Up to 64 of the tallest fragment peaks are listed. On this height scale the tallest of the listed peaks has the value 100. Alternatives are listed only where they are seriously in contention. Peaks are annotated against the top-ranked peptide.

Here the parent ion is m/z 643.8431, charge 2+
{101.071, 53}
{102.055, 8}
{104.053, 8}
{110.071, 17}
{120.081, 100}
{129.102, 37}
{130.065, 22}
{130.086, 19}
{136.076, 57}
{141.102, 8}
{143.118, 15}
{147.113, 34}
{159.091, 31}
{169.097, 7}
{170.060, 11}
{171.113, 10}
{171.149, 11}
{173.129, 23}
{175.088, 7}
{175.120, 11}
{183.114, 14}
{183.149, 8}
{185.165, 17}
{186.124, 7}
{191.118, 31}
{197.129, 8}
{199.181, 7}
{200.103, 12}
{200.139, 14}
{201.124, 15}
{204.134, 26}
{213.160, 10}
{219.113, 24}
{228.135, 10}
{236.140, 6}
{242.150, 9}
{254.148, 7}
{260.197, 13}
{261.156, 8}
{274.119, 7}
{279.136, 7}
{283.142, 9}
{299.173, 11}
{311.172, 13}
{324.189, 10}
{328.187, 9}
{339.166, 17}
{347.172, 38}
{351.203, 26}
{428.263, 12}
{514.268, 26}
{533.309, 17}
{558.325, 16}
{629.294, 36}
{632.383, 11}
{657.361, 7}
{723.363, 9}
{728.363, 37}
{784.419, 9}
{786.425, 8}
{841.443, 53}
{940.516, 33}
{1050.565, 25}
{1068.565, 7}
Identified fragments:
y1 +K	147.11
y2 +G	204.13
y3 +F	351.20
y4 +Y	514.27
y5 +D	629.29
y6 +V	728.36
y7 +L	841.44
y8 +V	940.52
y9 +Q	1068.57
b2 +FA	219.11
b3 +Q	347.17
y1-18	129.10
y1-17	130.09
y2-18	186.12
y9-18	1050.57
a2	191.12
int(VL-28)	185.17
int(AQ)	200.10
int(QV-28)	200.14
int(VL)	213.16
int(QV)	228.14
int(AQV)	299.17
int(LVD)	328.19
imm Q	101.07
imm F	120.08
imm Y	136.08
Putative IDs: {"FAQVLVDYFGK": "high"}
Modified residues: none
Elemental formula: C63H91N13O16
Theoretical neutral mass: 1285.6707 Da
Precursor mass error: +0.8 ppm
Cleavages seen: 9 of 10
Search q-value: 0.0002
Observed mass: 1285.672 Da
Residues the ladder does not order: F1-A2

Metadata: The peptides result from digestion with trypsin. Processing: isotope clusters collapsed and converted to charge 1; other peaks left as measured.